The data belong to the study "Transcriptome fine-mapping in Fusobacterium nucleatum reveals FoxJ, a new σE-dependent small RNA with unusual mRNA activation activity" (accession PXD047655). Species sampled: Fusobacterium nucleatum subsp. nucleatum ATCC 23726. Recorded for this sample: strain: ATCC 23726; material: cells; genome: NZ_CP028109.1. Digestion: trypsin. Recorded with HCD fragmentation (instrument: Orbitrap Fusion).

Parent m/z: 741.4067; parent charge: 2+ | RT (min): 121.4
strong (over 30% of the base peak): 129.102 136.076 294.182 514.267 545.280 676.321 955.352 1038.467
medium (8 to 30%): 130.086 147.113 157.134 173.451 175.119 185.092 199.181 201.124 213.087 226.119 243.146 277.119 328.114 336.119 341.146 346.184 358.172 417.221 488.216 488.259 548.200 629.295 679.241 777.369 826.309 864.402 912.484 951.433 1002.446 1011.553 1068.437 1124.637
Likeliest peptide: KNN[+0.9840]LVGLLDGYFK [0.98]
Molecular formula: C69H108N16O20; Theoretical neutral mass: 1480.7926 Da; Precursor error: +4.2 ppm; Explained intensity: 38%; Protein: Formate acetyltransferase (pflB, D5RDZ7); Protein positions: 671-683; Taxon: Fusobacterium nucleatum
Assigned peaks:
- y1, 147.113
- y2, 294.182
- y4, 514.267
- y5, 629.295
- y8, 912.484
- y9, 1011.553
- y10, 1124.637
- b2, 243.146
- b3, 358.172
- y1-H2O, 129.102
- y1-NH3, 130.086
- b2-NH3, 226.119
- b3-NH3, 341.146
- int DGY, 336.119
- imm. Y, 136.076